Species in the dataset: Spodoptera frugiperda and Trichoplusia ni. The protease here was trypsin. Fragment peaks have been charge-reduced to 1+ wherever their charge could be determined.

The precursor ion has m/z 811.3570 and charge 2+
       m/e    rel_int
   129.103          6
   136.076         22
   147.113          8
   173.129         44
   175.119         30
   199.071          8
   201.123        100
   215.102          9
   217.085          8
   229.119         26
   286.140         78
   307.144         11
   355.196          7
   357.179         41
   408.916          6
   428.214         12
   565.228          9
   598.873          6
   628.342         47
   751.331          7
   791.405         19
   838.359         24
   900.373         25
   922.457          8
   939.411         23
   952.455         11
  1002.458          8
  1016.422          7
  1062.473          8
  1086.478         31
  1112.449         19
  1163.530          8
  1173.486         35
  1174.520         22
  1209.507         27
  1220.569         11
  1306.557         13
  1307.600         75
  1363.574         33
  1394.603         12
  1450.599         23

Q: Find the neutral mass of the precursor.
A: Mass (neutral) 1620.699 Da, computed as (m/z − 1.00728) × 2.

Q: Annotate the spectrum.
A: 147.113 (y1 +K); 307.144 (y2 +C[+57.0215]); 565.228 (y4 +EE); 751.331 (y6 +SV); 838.359 (y7 +S); 939.411 (y8 +T); 1086.478 (y9 +F); 229.119 (b2 +DI); 286.140 (b3 +G); 129.103 (y1-18); 201.123 (a2); 136.076 (immonium Y)

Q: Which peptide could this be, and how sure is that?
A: DIGYSFTSSVEEC[+57.0215]K
Confidence: 99%
Competing matches: none in contention

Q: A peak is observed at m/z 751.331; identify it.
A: The annotation at m/z 751.331 is y6, which stands for the last 6 residues (SVEECK), charge 1+.